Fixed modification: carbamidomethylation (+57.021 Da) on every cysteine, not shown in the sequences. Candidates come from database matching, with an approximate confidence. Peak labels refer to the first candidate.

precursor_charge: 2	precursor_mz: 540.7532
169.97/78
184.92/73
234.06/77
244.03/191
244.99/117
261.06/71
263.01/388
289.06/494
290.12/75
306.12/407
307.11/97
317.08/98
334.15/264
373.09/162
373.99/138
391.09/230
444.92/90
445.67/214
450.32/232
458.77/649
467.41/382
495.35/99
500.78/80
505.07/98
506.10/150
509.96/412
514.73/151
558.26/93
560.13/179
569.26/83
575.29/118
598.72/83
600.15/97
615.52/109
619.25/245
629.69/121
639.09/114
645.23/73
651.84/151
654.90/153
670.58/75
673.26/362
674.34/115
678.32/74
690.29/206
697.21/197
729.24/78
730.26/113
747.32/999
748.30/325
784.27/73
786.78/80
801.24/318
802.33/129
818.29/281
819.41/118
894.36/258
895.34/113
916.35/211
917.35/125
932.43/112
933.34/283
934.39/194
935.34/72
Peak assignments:
263.01  y2+ +DE
391.09  y3+ +Q
506.10  y4+ +D
619.25  y5+ +L
747.32  y6+ +K
894.36  y7+ +F
334.15  b2+ +WF
575.29  b4+ +KL
690.29  b5+ +D
818.29  b6+ +Q
933.34  b7+ +D
467.41  b7++
373.09  y3-H2O+
729.24  y6-H2O+
730.26  y6-NH3+
558.26  b4-NH3+
673.26  b5-NH3+
916.35  b7-NH3+
306.12  a2+
674.34  b5-NH3+ 13C
748.30  y6+ 13C
819.41  b6+ 13C
895.34  y7+ 13C
917.35  b7-NH3+ 13C
934.39  b7+ 13C
Sequences that fit:
#1 WFKLDQDE - 99%
Modifications: none
Elemental formula: C50H69N11O16
Calculated mass: 1079.4924 Da
Precursor error: -0.5 ppm
Intensity explained: 52%
From protein: Probable phosphoribomutase (SPCC1840.05c, O74478)
Location: 12-19
Taxon: Schizosaccharomyces pombe
Residues whose order the peaks leave open: none

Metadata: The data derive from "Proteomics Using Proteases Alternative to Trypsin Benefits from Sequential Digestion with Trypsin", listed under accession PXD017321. The specimen is from Schizosaccharomyces pombe OY26. Sample conditions: strain: oy26; material: whole cell lysate; extract: in-gel digest with GluC. Peptides were produced with Glu-C as the protease. Peptides were fragmented with CID and the spectra were recorded on LTQ Orbitrap Elite. Fragment m/z values are accurate only to about 0.5.